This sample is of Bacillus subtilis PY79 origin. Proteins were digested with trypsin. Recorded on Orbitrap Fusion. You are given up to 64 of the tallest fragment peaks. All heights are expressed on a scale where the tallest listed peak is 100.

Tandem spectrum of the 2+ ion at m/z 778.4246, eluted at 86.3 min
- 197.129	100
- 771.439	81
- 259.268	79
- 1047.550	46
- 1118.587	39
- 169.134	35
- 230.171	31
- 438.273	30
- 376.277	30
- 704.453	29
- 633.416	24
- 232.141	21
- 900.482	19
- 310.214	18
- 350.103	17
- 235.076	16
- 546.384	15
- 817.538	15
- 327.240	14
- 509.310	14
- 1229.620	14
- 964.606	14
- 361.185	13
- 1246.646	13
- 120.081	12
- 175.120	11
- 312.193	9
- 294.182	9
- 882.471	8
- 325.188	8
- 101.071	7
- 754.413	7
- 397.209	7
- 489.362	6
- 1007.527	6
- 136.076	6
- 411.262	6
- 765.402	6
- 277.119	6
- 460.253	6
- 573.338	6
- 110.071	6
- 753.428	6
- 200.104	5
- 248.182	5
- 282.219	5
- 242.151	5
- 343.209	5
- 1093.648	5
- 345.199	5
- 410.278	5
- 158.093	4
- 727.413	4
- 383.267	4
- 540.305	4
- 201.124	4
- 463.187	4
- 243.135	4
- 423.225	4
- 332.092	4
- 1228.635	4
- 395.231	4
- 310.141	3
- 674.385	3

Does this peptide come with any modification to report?
Yes, list oxidation on M1 and a TMT 6/10/11-plex tag on K12.

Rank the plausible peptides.
M(+15.99)SDLEFLASGLK(+229.16), probability 90%

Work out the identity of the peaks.
230.171: whole tag; 376.277: y1; 704.453: y5; 633.416: y4; 350.103: b3; 235.076: b2; 546.384: y3; 817.538: y6; 964.606: y7; 120.081: imm. F; 489.362: y2; 1093.648: y8; 463.187: b4; 332.092: b3-H2O

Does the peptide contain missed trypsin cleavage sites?
Count: 0.

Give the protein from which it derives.
Uncharacterized zinc-type alcohol dehydrogenase-like protein AdhB (adhB, O06012), residues 261 to 272.

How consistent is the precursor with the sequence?
Computed m/z 778.4156, giving +11.6 ppm error.

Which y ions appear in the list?
y1, y2, y3, y4, y5, y6, y7 and y8.